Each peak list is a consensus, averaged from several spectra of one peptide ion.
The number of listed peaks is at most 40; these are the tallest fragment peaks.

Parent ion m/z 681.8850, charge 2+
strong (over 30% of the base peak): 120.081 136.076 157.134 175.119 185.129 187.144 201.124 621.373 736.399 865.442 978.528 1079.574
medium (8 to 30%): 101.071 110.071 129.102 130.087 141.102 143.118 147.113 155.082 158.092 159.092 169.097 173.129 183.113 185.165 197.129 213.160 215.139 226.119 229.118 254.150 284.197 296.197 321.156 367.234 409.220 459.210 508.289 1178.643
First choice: ALVTIEDLVAYR
Reliability: 0.99
Other candidates: none close
Molecular formula: C62H103N15O19
Calculated monoisotopic mass: 1361.7555 Da
Matched intensity: 78%
Protein match: 3,4-dihydroxy-2-butanone 4-phosphate synthase (ribB, P0A7J0)
Residues: 198-209
Species: Escherichia coli
Order taken from the database: A1-L2, A10-Y11
Identified fragments: 175.119: y1 +R; 409.220: y3 +AY; 508.289: y4 +V; 621.373: y5 +L; 736.399: y6 +D; 865.442: y7 +E; 978.528: y8 +I; 1079.574: y9 +T; 1178.643: y10 +V; 185.129: b2 +AL; 284.197: b3 +V; 158.092: y1-NH3; 321.156: y2-NH3; 367.234: b4-H2O; 157.134: a2; 173.129: int VT-CO; 183.113: int VT-H2O; 185.165: int LV-CO; 187.144: int TI-CO; 197.129: int TI-H2O; 201.124: int VT; 213.160: int LV; 215.139: int TI; 229.118: int DL; 459.210: int TIED; 136.076: Y immonium

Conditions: Origin (species): Escherichia coli. Precursor fragmentation: HCD.